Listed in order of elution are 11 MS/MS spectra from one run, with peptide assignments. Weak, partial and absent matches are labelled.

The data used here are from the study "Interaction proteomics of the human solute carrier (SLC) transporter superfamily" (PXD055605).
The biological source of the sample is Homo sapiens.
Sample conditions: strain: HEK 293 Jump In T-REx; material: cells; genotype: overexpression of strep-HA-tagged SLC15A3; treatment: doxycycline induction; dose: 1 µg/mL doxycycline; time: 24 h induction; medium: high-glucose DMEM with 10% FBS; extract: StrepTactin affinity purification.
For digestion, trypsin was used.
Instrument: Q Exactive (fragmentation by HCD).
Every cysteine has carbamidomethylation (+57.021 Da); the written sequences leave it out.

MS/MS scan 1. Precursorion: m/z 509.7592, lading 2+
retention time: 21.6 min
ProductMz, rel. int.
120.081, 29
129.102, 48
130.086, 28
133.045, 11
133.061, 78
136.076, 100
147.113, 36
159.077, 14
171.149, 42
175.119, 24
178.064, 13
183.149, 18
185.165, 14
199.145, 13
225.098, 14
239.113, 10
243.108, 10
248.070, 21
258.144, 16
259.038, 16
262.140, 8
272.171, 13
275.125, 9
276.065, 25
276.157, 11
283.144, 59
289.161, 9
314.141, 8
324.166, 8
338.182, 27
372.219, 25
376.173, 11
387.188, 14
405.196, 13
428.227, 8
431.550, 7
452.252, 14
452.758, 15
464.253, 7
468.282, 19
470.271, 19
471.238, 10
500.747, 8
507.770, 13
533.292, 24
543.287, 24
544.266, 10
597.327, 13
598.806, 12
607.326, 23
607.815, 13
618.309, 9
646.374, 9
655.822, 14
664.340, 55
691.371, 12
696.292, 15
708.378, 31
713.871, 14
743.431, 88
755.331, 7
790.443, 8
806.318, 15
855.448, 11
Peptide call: YFTHHSVK
P(correct): 99%
Mass error: +0.6 ppm | Source protein: Polyamine-transporting ATPase 13A3 (ATP13A3, Q9H7F0)
Peak annotations:
120.081: imm. F
129.102: y_1-H2O
130.086: y_1-NH3
136.076: imm. Y
147.113: y_1
275.125: b_4(2+)
283.144: a_2
324.166: internal-HSV
376.173: internal-THH
428.227: y_7(2+)
470.271: y_4
500.747: parent-H2O(2+)
607.326: y_5
708.378: y_6
755.331: b_6-H2O
855.448: y_7
Probable second peptide in the scan: DCPIKEEK, charge 2, m/z 509.75; its peaks: b_2 276.065, y_2 276.157, y_3 405.196, y_4 533.292, y_5 646.374, y_6 743.431

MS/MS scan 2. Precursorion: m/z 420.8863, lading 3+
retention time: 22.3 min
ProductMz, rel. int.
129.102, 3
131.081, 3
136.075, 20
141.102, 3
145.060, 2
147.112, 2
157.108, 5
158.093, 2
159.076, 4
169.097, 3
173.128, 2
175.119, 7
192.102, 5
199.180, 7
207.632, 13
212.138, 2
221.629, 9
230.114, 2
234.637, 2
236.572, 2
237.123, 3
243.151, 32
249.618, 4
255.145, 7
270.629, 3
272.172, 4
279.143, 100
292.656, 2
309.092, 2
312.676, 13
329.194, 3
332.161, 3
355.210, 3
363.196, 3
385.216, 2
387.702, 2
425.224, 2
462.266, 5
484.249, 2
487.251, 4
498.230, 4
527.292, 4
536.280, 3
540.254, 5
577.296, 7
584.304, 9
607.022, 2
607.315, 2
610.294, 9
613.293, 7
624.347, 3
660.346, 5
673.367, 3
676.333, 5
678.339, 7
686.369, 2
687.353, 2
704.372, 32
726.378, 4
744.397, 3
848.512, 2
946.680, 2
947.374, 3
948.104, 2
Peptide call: RREDPAYTPR
P(correct): 99%
Mass error: -0.0 ppm | Source protein: R3H domain-containing protein 4 (R3HDM4, Q96D70)
Peak annotations:
136.075: imm. Y
141.102: internal-PA-CO
157.108: b_2(2+)
158.093: y_1-NH3
169.097: internal-PA
175.119: y_1
221.629: b_3(2+)
255.145: y_2-NH3
270.629: b_4-NH3(2+)
272.172: y_2
279.143: b_4(2+)
332.161: internal-PAY
355.210: y_3-H2O
425.224: b_3-NH3
498.230: internal-REDP
536.280: y_4
540.254: b_4-NH3
607.315: y_5
686.369: y_6-H2O
687.353: y_6-NH3
704.372: y_6

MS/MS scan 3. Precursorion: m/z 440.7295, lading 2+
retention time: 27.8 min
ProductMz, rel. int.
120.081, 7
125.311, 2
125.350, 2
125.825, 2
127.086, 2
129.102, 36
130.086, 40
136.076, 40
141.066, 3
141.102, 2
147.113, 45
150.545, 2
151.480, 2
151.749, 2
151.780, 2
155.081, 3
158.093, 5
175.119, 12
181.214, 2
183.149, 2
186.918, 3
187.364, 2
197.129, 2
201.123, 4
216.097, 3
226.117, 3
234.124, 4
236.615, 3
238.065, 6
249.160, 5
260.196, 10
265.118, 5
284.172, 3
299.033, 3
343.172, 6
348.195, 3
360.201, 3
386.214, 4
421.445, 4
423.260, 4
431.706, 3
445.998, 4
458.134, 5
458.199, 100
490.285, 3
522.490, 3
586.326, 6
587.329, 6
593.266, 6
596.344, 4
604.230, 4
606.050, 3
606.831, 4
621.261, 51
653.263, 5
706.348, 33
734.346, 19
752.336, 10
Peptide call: RGEDYLK
P(correct): 75%
Peak annotations:
129.102: y_1-H2O
130.086: y_1-NH3
136.076: imm. Y
147.113: y_1
260.196: y_2
343.172: b_3
423.260: y_3
458.199: b_4
593.266: a_5
604.230: b_5-NH3
621.261: b_5
706.348: a_6
734.346: b_6

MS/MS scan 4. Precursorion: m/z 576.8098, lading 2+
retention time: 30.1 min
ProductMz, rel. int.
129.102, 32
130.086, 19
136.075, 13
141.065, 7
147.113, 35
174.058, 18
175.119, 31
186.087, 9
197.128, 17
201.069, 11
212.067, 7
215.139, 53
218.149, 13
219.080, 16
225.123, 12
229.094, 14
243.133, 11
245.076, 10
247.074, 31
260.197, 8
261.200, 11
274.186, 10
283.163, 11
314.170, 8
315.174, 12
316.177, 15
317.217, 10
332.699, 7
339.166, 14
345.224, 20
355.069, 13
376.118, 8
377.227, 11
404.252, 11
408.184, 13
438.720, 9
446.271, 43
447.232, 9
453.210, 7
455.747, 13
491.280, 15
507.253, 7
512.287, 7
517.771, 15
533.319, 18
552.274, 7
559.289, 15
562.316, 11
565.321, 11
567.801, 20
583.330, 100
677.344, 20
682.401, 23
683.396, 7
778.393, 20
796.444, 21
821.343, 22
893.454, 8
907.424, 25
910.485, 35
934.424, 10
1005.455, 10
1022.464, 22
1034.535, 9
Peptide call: ELNNVHTAVR
P(correct): 99%
Mass error: +0.3 ppm | Source protein: Vezatin (VEZT, Q9HBM0)
Peak annotations:
175.119: y_1
215.139: a_2
225.123: b_2-H2O
229.094: internal-NN
243.133: b_2
274.186: y_2
283.163: y_5-H2O(2+)
332.699: y_6-H2O(2+)
339.166: b_3-H2O
345.224: y_3
446.271: y_4
447.232: y_8-NH3(2+)
453.210: b_4-H2O
455.747: y_8(2+)
512.287: y_9(2+)
552.274: b_5-H2O
565.321: y_5-H2O
567.801: parent-H2O(2+)
583.330: y_5
682.401: y_6
796.444: y_7
893.454: y_8-NH3
910.485: y_8
Probable second peptide in the scan: MDETDASSAVK, charge 2, m/z 577.26; its peaks: y_1 147.113, b_2 247.074, y_3 317.217, b_3 376.118, y_4 404.252, y_5 491.280, y_6 562.316, y_7 677.344, y_8 778.393, y_10 1022.464

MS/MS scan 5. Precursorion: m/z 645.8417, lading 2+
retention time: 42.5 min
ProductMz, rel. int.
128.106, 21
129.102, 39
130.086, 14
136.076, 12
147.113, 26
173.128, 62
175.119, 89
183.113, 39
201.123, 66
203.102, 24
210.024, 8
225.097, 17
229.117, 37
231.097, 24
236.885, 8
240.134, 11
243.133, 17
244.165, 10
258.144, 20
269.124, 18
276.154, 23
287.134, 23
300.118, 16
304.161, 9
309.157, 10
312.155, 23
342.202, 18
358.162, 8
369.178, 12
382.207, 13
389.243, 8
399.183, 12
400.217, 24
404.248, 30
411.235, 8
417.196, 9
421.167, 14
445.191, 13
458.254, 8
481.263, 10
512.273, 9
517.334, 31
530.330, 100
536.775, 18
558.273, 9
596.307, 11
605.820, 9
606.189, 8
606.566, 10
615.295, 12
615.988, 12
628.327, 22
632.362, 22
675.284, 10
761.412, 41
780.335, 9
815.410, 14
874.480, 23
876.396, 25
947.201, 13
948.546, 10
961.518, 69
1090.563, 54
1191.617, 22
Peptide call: VTESIEDIKEK
P(correct): 99%
Mass error: -2.0 ppm | Source protein: Zinc finger MYM-type protein 4 (ZMYM4, Q5VZL5)
Peak annotations:
129.102: y_1-H2O
130.086: y_1-NH3
147.113: y_1
173.128: a_2
183.113: b_2-H2O
201.123: b_2
203.102: internal-TE-CO
229.117: internal-DI
231.097: internal-TE
243.133: internal-IE
258.144: y_2-H2O
276.154: y_2
312.155: b_3-H2O
358.162: internal-IED
399.183: b_4-H2O
404.248: y_3
417.196: b_4
445.191: internal-SIED
481.263: y_8(2+)
512.273: b_5-H2O
517.334: y_4
536.775: y_9-H2O(2+)
596.307: y_10(2+)
632.362: y_5
761.412: y_6
874.480: y_7
961.518: y_8
1090.563: y_9
1191.617: y_10

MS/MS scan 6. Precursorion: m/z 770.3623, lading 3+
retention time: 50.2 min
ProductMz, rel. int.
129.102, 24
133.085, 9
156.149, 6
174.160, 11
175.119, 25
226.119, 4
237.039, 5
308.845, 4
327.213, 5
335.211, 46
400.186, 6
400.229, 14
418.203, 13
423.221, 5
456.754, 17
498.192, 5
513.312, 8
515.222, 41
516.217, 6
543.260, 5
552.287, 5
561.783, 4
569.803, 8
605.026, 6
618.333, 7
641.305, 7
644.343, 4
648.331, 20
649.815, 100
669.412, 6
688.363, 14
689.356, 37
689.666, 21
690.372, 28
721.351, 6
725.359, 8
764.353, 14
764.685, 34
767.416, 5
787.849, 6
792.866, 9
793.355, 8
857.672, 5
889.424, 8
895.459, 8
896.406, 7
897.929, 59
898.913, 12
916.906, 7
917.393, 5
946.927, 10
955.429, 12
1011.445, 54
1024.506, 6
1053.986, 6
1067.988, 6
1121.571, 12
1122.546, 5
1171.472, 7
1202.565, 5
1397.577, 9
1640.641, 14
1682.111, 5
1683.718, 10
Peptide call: AGDRDPLGNDCPEQDRLPQR
P(correct): 99%
Mass error: +1.6 ppm | Source protein: UbiA prenyltransferase domain-containing protein 1 (UBIAD1, Q9Y5Z9)
Peak annotations:
175.119: y_1
226.119: internal-PQ
335.211: y_5(2+)
400.186: internal-LGND
400.229: y_3
456.754: y_7(2+)
498.192: b_5-NH3
513.312: y_4
515.222: b_5
569.803: y_9(2+)
641.305: y_10-NH3(2+)
649.815: y_10(2+)
669.412: y_5
725.359: b_7
764.353: y_12(2+)
764.685: parent-NH3(3+)
767.416: y_6-NH3
792.866: y_13(2+)
889.424: y_15-NH3(2+)
895.459: y_7-NH3
896.406: b_9
897.929: y_15(2+)
946.927: b_17-NH3(2+)
955.429: b_17(2+)
1011.445: b_10
1024.506: y_8-NH3
1067.988: b_19(2+)
1121.571: y_9-NH3
1171.472: b_11
1397.577: b_13
1640.641: b_15

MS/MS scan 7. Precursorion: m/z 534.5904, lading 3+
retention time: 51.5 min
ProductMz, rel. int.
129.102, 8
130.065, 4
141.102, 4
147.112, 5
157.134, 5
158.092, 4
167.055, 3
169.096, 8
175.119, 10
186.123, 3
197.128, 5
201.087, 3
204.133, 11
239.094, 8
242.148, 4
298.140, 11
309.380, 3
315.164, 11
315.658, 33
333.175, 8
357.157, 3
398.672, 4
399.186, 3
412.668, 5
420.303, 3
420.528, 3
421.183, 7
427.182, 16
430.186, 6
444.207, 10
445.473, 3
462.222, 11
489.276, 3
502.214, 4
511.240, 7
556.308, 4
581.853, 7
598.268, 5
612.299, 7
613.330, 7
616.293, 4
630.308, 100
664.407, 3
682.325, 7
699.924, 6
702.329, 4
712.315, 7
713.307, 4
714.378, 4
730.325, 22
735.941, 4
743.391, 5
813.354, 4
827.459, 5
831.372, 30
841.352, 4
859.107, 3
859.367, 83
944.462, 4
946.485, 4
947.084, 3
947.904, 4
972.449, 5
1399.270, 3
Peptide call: ERWGSNELPAEEGK
P(correct): 99%
Mass error: +0.8 ppm | Source protein: Sarcoplasmic/endoplasmic reticulum calcium ATPase 2 (ATP2A2, P16615)
Peak annotations:
129.102: y_1-H2O
141.102: internal-PA-CO
147.112: y_1
169.096: internal-PA
186.123: y_2-H2O
201.087: internal-AE
204.133: y_2
298.140: internal-PAE
315.164: y_3-H2O
315.658: y_6(2+)
333.175: y_3
421.183: b_7-H2O(2+)
427.182: internal-PAEE
430.186: b_7(2+)
444.207: y_4-H2O
462.222: y_4
511.240: b_4-H2O
598.268: b_5-H2O
612.299: y_6-H2O
630.308: y_6
702.329: a_6
712.315: b_6-H2O
730.325: b_6
743.391: y_7
831.372: a_7
841.352: b_7-H2O
859.367: b_7
944.462: a_8
972.449: b_8
Probable second peptide in the scan: GAILTGPPGTGK, charge 2, m/z 534.81; its peaks: b_3 242.148, y_6 556.308, y_7 613.330, y_8 714.378, y_9 827.459

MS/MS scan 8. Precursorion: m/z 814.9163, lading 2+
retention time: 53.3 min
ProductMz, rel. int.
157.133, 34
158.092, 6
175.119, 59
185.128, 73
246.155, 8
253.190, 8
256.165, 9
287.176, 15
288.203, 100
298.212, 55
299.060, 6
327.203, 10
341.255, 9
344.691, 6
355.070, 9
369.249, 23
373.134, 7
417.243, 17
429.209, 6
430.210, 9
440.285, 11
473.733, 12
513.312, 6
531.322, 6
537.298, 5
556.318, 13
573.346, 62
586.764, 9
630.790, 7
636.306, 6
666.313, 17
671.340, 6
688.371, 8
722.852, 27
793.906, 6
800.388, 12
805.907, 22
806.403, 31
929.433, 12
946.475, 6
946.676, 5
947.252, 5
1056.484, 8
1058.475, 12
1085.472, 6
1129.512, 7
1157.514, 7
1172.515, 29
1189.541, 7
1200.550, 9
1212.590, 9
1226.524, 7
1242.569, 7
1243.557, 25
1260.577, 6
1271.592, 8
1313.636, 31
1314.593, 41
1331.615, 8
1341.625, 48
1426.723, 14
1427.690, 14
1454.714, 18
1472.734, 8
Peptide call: ALLAANEEEDREIR
P(correct): 99%
Mass error: +0.9 ppm | Source protein: Nucleolar MIF4G domain-containing protein 1 (NOM1, Q5C9Z4)
Peak annotations:
157.133: a_2
158.092: y_1-NH3
175.119: y_1
185.128: b_2
256.165: internal-LAA
288.203: y_2
298.212: b_3
341.255: a_4
369.249: b_4
373.134: internal-NEE
417.243: y_3
440.285: b_5
473.733: y_7(2+)
537.298: b_6-NH3
556.318: y_4-NH3
573.346: y_4
586.764: y_9-NH3(2+)
630.790: y_10(2+)
666.313: y_11(2+)
671.340: y_5-NH3
688.371: y_5
722.852: y_12(2+)
800.388: y_6-NH3
805.907: parent-H2O(2+)
806.403: parent-NH3(2+)
929.433: y_7-NH3
1056.484: b_10
1058.475: y_8-NH3
1172.515: y_9-NH3
1189.541: y_9
1212.590: b_11
1242.569: y_10-H2O
1243.557: y_10-NH3
1260.577: y_10
1313.636: a_12
1314.593: y_11-NH3
1331.615: y_11
1341.625: b_12
1426.723: a_13
1454.714: b_13

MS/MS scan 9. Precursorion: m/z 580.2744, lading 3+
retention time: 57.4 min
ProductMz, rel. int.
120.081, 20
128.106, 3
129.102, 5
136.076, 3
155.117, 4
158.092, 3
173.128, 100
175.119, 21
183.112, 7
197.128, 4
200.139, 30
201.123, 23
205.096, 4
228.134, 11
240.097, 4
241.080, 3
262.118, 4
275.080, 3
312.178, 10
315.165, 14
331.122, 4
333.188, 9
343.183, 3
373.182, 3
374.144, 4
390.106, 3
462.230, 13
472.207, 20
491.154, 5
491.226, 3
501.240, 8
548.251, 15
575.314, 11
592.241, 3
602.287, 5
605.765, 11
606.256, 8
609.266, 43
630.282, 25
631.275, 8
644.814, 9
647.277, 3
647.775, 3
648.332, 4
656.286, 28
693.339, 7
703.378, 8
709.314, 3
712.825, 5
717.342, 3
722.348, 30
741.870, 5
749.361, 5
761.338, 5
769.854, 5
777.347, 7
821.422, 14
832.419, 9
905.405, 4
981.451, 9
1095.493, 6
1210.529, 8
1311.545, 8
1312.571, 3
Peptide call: SLNITDNCVIHCHR
P(correct): 99%
Mass error: -1.5 ppm | Source protein: Transmembrane and ubiquitin-like domain-containing protein 2 (TMUB2, Q71RG4)
Peak annotations:
158.092: y_1-NH3
173.128: a_2
175.119: y_1
183.112: b_2-H2O
200.139: internal-LN-CO
201.123: b_2
228.134: internal-LN
275.080: internal-NC
312.178: y_2
315.165: b_3
331.122: internal-TDN
390.106: internal-DNC
472.207: y_3
491.154: internal-TDNC
491.226: y_7(2+)
548.251: y_8(2+)
592.241: y_4-NH3
605.765: y_9(2+)
609.266: y_4
647.277: y_10-H2O(2+)
647.775: y_10-NH3(2+)
656.286: y_10(2+)
712.825: y_11(2+)
722.348: y_5
761.338: y_12-NH3(2+)
769.854: y_12(2+)
821.422: y_6
981.451: y_7
1095.493: y_8
1210.529: y_9
1311.545: y_10

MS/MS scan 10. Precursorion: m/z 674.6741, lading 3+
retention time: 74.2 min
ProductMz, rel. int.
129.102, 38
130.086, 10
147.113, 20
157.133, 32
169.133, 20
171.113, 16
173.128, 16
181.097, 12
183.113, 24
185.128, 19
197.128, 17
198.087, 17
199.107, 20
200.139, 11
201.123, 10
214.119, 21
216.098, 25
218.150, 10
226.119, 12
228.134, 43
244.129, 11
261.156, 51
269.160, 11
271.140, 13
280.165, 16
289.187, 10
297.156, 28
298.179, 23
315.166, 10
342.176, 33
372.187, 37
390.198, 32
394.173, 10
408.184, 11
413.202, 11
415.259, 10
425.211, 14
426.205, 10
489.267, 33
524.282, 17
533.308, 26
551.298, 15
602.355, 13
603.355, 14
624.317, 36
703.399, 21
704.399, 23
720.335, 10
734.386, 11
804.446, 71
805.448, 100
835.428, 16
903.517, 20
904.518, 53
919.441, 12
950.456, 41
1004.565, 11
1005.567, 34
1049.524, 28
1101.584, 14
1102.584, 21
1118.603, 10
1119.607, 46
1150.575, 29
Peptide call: ALADLVHSHIQSNELCSK
P(correct): 60%
Peak annotations:
129.102: y_1-H2O
130.086: y_1-NH3
147.113: y_1
157.133: a_2
185.128: b_2
394.173: y_3
720.335: y_12(2+)
919.441: y_16(2+)
Probable second peptide in the scan: AGVNTVTTLVENK, charge 2, m/z 673.37; its peaks: b_3 228.134, y_2 261.156, b_4 342.176, y_3 390.198, y_4 489.267, y_6 703.399, y_7 804.446, y_10 1118.603

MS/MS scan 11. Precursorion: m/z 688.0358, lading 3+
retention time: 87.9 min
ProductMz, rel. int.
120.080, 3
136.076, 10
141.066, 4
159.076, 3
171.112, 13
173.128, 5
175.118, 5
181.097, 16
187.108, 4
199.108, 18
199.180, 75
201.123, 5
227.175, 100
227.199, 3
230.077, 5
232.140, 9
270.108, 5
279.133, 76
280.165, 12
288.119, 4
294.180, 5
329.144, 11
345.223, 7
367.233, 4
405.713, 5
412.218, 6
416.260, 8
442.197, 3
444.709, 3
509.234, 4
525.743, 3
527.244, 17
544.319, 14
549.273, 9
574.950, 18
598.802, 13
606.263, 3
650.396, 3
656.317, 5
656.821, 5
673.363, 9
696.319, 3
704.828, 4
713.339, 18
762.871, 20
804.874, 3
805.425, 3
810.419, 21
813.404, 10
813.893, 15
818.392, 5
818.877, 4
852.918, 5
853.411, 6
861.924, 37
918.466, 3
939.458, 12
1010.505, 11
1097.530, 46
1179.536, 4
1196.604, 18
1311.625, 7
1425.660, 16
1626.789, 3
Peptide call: ILPLTVCKMHVLHCQGR
P(correct): 85%
Mass error: +2.8 ppm | Source protein: Complement component C7 (C7, P10643)
Peak annotations:
175.118: y_1
199.180: a_2
227.175: b_2
232.140: y_2
329.144: y_5(2+)
704.828: y_11-NH3(2+)
713.339: y_11(2+)
762.871: y_12(2+)
804.874: y_13-NH3(2+)
813.404: y_13(2+)
918.466: y_15(2+)
1425.660: y_11